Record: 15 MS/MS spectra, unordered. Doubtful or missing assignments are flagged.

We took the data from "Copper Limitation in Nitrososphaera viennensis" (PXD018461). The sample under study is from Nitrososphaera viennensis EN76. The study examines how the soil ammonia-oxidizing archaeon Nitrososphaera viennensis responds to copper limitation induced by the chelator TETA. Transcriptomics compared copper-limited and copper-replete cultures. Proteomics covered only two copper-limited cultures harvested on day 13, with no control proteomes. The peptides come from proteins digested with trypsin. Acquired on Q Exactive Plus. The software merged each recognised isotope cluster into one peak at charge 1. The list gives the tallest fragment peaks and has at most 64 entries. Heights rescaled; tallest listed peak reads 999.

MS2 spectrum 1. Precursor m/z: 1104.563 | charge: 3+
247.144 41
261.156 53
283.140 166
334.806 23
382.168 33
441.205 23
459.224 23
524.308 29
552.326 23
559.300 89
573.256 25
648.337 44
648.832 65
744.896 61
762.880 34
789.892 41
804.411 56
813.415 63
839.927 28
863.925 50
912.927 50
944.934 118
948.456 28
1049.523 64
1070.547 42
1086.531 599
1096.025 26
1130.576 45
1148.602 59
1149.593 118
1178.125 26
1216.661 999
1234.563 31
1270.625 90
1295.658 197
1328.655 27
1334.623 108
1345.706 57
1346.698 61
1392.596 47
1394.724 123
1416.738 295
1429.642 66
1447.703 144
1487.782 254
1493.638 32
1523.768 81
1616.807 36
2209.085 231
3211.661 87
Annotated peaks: 247.144 [int VF], 524.308 [b5], 648.337 [b12^2], 948.456 [b18^2], 1049.523 [b10], 1130.576 [b11-18], 1148.602 [b11], 1216.661 [y10], 1295.658 [b12], 1328.655 [y11-17], 1345.706 [y11], 1394.724 [b13], 1416.738 [y12], 1487.782 [y13], 1523.768 [b14], 1616.807 [y14]
Putative IDs:
1. VPVLDGHTETVFVETAEAAEPEDVKKEMLK 90%
Modified residues: none | Formula: C146H235N35O50S | Monoisotopic mass: 3310.6643 Da | Bonds covered: 11 of 29 | Protein match: aspartate-semialdehyde dehydrogenase (asd, A0A060HJF8) | Location: 243-272 | Protein's organism: Nitrososphaera viennensis | Residues whose order the peaks leave open: V1-D5, G6-T10, T15-A16, P21-K30

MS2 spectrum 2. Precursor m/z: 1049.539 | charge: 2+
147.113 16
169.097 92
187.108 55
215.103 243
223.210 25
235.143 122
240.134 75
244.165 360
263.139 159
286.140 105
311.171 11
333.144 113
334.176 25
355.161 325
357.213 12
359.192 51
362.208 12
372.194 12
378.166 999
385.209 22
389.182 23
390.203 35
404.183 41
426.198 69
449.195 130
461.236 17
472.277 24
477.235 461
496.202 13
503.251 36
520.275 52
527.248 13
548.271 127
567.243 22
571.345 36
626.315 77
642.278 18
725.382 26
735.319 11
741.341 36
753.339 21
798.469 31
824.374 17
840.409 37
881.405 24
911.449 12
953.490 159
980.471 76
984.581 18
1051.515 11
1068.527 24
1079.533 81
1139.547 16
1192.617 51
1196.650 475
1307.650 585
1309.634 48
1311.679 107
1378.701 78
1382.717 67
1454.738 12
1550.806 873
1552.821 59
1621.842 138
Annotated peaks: 147.113 [y1], 169.097 [int AP], 187.108 [a2], 215.103 [b2], 235.143 [int VY-28], 240.134 [int APA], 244.165 [y2], 263.139 [int VY], 311.171 [int APAA], 334.176 [int YVA], 355.161 [int PAAD], 359.192 [y3], 362.208 [int VYV], 378.166 [b3], 472.277 [y4], 477.235 [b4], 520.275 [a5], 527.248 [int PDSVQ], 548.271 [b5], 567.243 [int PAADPD], 571.345 [y5], 626.315 [int PDSVQV], 798.469 [y7], 984.581 [y9], 1196.650 [y11], 1311.679 [y12], 1382.717 [y13], 1550.806 [y15], 1621.842 [y16]
Putative IDs:
1. DVYVAPAADPDSVQVVIDPK 99%
Modified residues: none | Formula: C94H148N22O32 | Monoisotopic mass: 2097.0630 Da | Bonds covered: 14 of 19 | Protein match: Aconitate hydratase (aco, A0A060HP07) | Location: 525-544 | Protein's organism: Nitrososphaera viennensis | Residues whose order the peaks leave open: D1-V2, P6-A7, P10-D11, S12-V13, Q14-V15

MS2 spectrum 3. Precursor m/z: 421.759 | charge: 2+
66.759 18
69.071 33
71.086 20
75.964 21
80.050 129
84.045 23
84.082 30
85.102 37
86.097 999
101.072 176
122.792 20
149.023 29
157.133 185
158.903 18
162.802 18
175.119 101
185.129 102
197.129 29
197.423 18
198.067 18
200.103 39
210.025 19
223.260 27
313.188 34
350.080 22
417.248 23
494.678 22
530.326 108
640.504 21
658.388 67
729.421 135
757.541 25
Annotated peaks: 84.045 [imm(E-18)], 86.097 [imm(L/I)], 101.072 [imm(Q)], 157.133 [a2], 175.119 [y1], 185.129 [b2], 200.103 [int AQ], 313.188 [b3], 417.248 [y3], 530.326 [y4], 658.388 [y5], 729.421 [y6]
Putative IDs:
1. IAQLIER 99%
Modified residues: none | Formula: C37H67N11O11 | Monoisotopic mass: 841.5022 Da | Bonds covered: 5 of 6 | Protein match: Small ribosomal subunit protein uS3 (rps3p, A0A060HGH8) | Location: 99-105 | Protein's organism: Nitrososphaera viennensis | Residues whose order the peaks leave open: I5-E6

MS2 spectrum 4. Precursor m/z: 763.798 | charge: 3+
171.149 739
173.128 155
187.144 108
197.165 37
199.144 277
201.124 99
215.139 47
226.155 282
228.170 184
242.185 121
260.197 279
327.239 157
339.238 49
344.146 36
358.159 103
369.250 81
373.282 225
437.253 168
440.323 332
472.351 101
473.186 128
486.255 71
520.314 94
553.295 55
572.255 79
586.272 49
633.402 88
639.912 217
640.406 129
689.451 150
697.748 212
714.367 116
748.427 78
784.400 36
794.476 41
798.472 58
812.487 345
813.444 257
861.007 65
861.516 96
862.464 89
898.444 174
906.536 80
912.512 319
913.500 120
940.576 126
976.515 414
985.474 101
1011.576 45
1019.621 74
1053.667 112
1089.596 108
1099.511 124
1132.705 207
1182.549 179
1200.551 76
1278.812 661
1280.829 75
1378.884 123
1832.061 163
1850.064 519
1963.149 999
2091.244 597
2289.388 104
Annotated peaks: 171.149 [a2], 187.144 [y3^2], 199.144 [b2], 226.155 [int PK], 228.170 [int VK], 242.185 [y2-18], 260.197 [y2], 327.239 [b3], 339.238 [int PKI], 344.146 [int DID], 358.159 [int IED], 373.282 [y3], 440.323 [b4], 472.351 [y4], 473.186 [int EDID], 486.255 [int KIED], 553.295 [int PNEVL], 639.912 [y11^2], 689.451 [y12^2], 697.748 [y18^3], 794.476 [y7-18], 812.487 [y7], 861.007 [y15^2], 912.512 [b8], 940.576 [y8], 1011.576 [b9], 1053.667 [y9], 1278.812 [y11], 1832.061 [y16-18], 1850.064 [y16], 1963.149 [y17], 2091.244 [y18], 2289.388 [prec]
Putative IDs:
1. VVKIEDIDVPKIKPNEVLIK 99%
Modified residues: none | Formula: C106H185N25O30 | Monoisotopic mass: 2288.3719 Da | Bonds covered: 12 of 19 | Protein match: Putative NAD-dependent alcohol dehydrogenase (adh4, A0A060HUC6) | Location: 16-35 | Protein's organism: Nitrososphaera viennensis | Residues whose order the peaks leave open: D6-D8, P10-K11, P14-E16, I19-K20

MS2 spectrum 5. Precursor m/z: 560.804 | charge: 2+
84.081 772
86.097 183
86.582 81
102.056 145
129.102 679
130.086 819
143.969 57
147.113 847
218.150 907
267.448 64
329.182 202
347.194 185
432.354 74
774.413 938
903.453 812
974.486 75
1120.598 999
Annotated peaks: 84.081 [imm(K-17)], 86.097 [imm(L/I)], 102.056 [imm(E)], 129.102 [y1-18], 130.086 [y1-17], 147.113 [y1], 218.150 [y2], 329.182 [y3-18], 347.194 [y3], 774.413 [b6], 903.453 [b7], 974.486 [b8], 1120.598 [prec]
Putative IDs:
1. LREIFDEAK 90%
Modified residues: none | Formula: C50H81N13O16 | Monoisotopic mass: 1119.5924 Da | Bonds covered: 3 of 8 | Protein match: Uncharacterized protein (NVIE_016590, A0A060HRZ0) | Location: 108-116 | Protein's organism: Nitrososphaera viennensis | Residues whose order the peaks leave open: L1-D6

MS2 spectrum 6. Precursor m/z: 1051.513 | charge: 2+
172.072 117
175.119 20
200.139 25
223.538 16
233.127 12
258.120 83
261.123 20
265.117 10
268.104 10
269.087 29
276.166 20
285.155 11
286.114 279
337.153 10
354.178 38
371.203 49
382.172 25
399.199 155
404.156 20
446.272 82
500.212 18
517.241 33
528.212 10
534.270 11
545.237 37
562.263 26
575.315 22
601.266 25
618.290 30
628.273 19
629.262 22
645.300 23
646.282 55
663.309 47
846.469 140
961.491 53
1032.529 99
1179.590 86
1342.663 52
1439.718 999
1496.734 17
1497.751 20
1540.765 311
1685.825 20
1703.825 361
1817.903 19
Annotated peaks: 172.072 [b2], 175.119 [y1], 233.127 [int PY-28], 258.120 [a3], 261.123 [int PY], 265.117 [int YT], 268.104 [b3-18], 269.087 [b3-17], 276.166 [y2], 285.155 [int GNI], 286.114 [b3], 371.203 [a4], 382.172 [b4-17], 399.199 [b4], 446.272 [y4], 534.270 [a5], 545.237 [b5-17], 562.263 [b5], 575.315 [y5], 645.300 [b6-18], 646.282 [b6-17], 663.309 [b6], 846.469 [y8], 961.491 [y9], 1032.529 [y10], 1179.590 [y11], 1342.663 [y12], 1439.718 [y13], 1540.765 [y14], 1685.825 [y15-18], 1703.825 [y15]
Putative IDs:
1. NGNIYTPYFADSALEGITR 99%
Modified residues: none | Formula: C94H140N24O31 | Monoisotopic mass: 2101.0116 Da | Bonds covered: 14 of 18 | Protein match: Branched-chain-amino-acid aminotransferase (ilvE1, A0A060HE93) | Location: 202-220 | Protein's organism: Nitrososphaera viennensis | Residues whose order the peaks leave open: N1-G2, S12-L14, G16-I17

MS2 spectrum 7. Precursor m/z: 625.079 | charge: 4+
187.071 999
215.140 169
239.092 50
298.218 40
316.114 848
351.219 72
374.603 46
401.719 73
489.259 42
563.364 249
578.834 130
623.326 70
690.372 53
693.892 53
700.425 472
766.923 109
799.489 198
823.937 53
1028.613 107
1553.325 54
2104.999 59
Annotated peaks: 187.071 [b2], 215.140 [int LT], 316.114 [b3], 563.364 [y4], 578.834 [y11^2], 690.372 [y20^3], 700.425 [y5], 766.923 [y15^2], 799.489 [y6], 823.937 [y16^2], 1028.613 [y9]
Putative IDs:
1. DAEIALTHNFGATGASAAVHLFRK 90%
Modified residues: none | Formula: C111H173N33O33 | Monoisotopic mass: 2496.2874 Da | Bonds covered: 10 of 23 | Protein match: Acetoacetyl-CoA thiolase (NVIE_020330, A0A060HM92) | Location: 361-384 | Protein's organism: Nitrososphaera viennensis | Residues whose order the peaks leave open: D1-A2, A5-H8, F10-T13, G14-A15, S16-A18, L21-K24

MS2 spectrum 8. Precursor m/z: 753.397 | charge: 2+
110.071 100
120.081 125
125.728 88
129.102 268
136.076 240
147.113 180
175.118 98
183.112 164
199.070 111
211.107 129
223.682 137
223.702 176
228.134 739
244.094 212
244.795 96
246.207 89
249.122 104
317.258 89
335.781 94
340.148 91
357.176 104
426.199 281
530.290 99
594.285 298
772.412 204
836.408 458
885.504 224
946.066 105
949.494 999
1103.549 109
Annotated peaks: 129.102 [y1-18], 147.113 [y1], 211.107 [b2-17], 228.134 [b2], 340.148 [b3-17], 357.176 [b3], 426.199 [b4-18], 530.290 [y6-64], 594.285 [y6], 772.412 [y8-64], 836.408 [y8], 885.504 [y9-64], 949.494 [y9]
Putative IDs:
1. LNESIIEIAM[Oxidation]SAAK 90%
Modified residues: oxidation on M10 | Formula: C64H112N16O23S | Monoisotopic mass: 1504.7807 Da | Bonds covered: 6 of 13 | Protein match: Acetoacetyl-CoA thiolase (NVIE_020330, A0A060HM92) | Location: 18-31 | Protein's organism: Nitrososphaera viennensis | Residues whose order the peaks leave open: L1-N2, S4-I5, E7-I8, A9-A13

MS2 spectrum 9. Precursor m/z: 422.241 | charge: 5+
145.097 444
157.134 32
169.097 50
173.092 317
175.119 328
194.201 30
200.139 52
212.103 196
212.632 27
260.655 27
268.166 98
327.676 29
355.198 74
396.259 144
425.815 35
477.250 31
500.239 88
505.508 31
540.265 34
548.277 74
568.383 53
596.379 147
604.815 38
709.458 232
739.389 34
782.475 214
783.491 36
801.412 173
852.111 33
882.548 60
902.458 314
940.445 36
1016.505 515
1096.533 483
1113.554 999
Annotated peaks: 145.097 [a2], 169.097 [int PA], 173.092 [b2], 175.119 [y1], 212.103 [int PN], 268.166 [b3-18], 327.676 [y5^2], 355.198 [b4-18], 396.259 [int KPAV], 500.239 [y8-17^2], 548.277 [y9-18^2], 596.379 [b6-18], 604.815 [y10-18^2], 782.475 [b8], 801.412 [y6], 902.458 [y7], 1016.505 [y8], 1096.533 [y9-17], 1113.554 [y9]
Putative IDs:
1. TAISLKPAVLPNTFGRHER 90%
Modified residues: none | Formula: C94H155N29O26 | Monoisotopic mass: 2106.1698 Da | Bonds covered: 8 of 18 | Protein match: Small ribosomal subunit protein uS7 (rps7, A0A060HG35) | Location: 29-47 | Protein's organism: Nitrososphaera viennensis | Residues whose order the peaks leave open: T1-A2, I3-A8, V9-L10, G15-E18

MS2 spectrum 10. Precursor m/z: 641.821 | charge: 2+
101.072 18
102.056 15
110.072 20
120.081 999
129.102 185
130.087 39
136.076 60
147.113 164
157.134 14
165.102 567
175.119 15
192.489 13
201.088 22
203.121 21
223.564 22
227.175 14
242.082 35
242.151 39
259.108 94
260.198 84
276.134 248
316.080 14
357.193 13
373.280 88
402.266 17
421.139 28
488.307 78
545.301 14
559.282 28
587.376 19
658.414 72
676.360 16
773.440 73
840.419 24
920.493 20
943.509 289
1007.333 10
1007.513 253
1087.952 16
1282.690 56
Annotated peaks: 101.072 [imm(Q)], 120.081 [imm(F)], 129.102 [y1-18], 130.087 [y1-17], 147.113 [y1], 227.175 [int IL], 259.108 [b2-17], 260.198 [y2], 276.134 [b2], 373.280 [y3], 421.139 [int SM[Oxidation]DA], 488.307 [y4], 559.282 [y10-18^2], 587.376 [y5], 658.414 [y6], 773.440 [y7], 943.509 [y9-64], 1007.513 [y9]
Putative IDs:
1. FQSM[Oxidation]DAVDILK 99%
Modified residues: oxidation on M4 | Formula: C56H91N13O19S | Monoisotopic mass: 1281.6275 Da | Bonds covered: 8 of 10 | Protein match: Superoxide dismutase (sodA, A0A060HP82) | Location: 59-69 | Protein's organism: Nitrososphaera viennensis | Residues whose order the peaks leave open: F1-Q2, S3-M4

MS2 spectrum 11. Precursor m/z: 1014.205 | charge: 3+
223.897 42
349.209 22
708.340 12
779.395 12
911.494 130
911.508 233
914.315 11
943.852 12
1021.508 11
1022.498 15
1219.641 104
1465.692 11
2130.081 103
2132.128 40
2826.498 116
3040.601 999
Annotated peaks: 708.340 [y6], 911.494 [b17^2], 911.508 [b8], 1021.508 [y9], 1219.641 [y11], 1465.692 [y13], 2130.081 [y20], 2132.128 [b20-17], 2826.498 [y26], 3040.601 [prec]
Putative IDs:
1. VDGIVRRDPNLAVGLMDVVELANGQAYR 60%

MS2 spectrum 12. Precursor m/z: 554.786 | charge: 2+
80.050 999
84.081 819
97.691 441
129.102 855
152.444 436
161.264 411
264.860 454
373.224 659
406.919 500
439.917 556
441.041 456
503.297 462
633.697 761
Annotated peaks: 84.081 [imm(K-17)], 373.224 [y3]
Putative IDs:
1. KTDLYDPTR 60%

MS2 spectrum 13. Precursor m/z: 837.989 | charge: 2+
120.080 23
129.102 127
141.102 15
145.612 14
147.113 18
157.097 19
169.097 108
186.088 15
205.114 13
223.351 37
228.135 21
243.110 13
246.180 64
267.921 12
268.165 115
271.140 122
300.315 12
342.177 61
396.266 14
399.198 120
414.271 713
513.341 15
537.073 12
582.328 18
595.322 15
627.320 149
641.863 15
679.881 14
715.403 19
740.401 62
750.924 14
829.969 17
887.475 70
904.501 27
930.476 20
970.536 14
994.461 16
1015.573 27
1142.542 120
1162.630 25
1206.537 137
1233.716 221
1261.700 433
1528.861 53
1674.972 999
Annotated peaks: 120.080 [imm(F)], 129.102 [y1-18], 141.102 [int PA-28], 147.113 [y1], 169.097 [int PA], 186.088 [int AN], 246.180 [y2], 268.165 [int VPA], 414.271 [y4], 513.341 [y5], 627.320 [b6], 679.881 [b12^2], 715.403 [b13^2], 740.401 [b7], 750.924 [y14-18^2], 887.475 [b8], 1015.573 [b9], 1162.630 [b10], 1233.716 [a11], 1261.700 [b11], 1528.861 [b14], 1674.972 [prec]
Putative IDs:
1. RAVANDIFKFVPAVK 99%
Modified residues: none | Formula: C79H127N21O19 | Monoisotopic mass: 1673.9617 Da | Bonds covered: 9 of 14 | Protein match: Peptidyl-prolyl cis-trans isomerase (NVIE_012080, A0A060HPH9) | Location: 193-207 | Protein's organism: Nitrososphaera viennensis | Residues whose order the peaks leave open: R1-D6

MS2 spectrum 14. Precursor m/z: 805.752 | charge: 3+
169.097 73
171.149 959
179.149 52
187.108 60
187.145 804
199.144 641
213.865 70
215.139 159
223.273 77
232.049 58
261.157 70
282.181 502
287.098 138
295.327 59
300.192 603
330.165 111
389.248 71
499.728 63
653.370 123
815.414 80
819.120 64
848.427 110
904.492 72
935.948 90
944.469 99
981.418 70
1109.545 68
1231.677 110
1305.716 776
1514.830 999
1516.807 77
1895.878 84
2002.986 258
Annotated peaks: 169.097 [int SV-18], 171.149 [a2], 187.108 [int SV], 187.145 [int TI-28], 199.144 [b2], 215.139 [int TI], 261.157 [y2], 282.181 [b3-18], 287.098 [int DGN], 300.192 [b3], 330.165 [int TID], 389.248 [y3], 815.414 [y15^2], 904.492 [y8], 935.948 [y18-17^2], 944.469 [y18^2], 1231.677 [y11], 1514.830 [y14], 2002.986 [y19]
Putative IDs:
1. VVTIDGNSDPSVLDVVGEMVKNK 90%
Modified residues: none | Formula: C103H175N27O37S | Monoisotopic mass: 2414.2363 Da | Bonds covered: 10 of 22 | Protein match: CBS domain-containing protein (NVIE_003940, A0A060HMZ3) | Location: 12-34 | Protein's organism: Nitrososphaera viennensis | Residues whose order the peaks leave open: G6-S8, P10-V12, L13-V15, V16-V20, N22-K23

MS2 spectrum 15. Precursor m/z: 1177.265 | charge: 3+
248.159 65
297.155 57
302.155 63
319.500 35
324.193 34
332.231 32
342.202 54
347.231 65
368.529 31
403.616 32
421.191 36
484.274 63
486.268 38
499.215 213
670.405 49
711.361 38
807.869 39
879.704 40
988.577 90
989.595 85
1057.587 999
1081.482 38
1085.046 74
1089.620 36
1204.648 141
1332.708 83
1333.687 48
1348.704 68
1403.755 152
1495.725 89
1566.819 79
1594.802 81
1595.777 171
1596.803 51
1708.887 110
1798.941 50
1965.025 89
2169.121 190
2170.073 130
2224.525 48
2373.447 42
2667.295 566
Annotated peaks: 248.159 [y2], 297.155 [int PAQ], 324.193 [b3-18], 342.202 [b3], 347.231 [y3], 484.274 [b5], 1057.587 [y10], 1204.648 [y11], 1332.708 [y12], 1403.755 [y13], 1495.725 [b13], 1566.819 [y14], 1594.802 [b14], 1708.887 [y16]
Putative IDs:
1. EIVAAYLYDRGDEVLNAAYAQFPAQTEAIVTK 90%
Modified residues: none | Formula: C160H245N39O51 | Monoisotopic mass: 3528.7777 Da | Bonds covered: 12 of 31 | Protein match: Double-stranded DNA-binding protein (NVIE_015190, A0A060HGN1) | Location: 48-79 | Protein's organism: Nitrososphaera viennensis | Residues whose order the peaks leave open: E1-V3, Y6-E13, L15-N16, P23-I29, T31-K32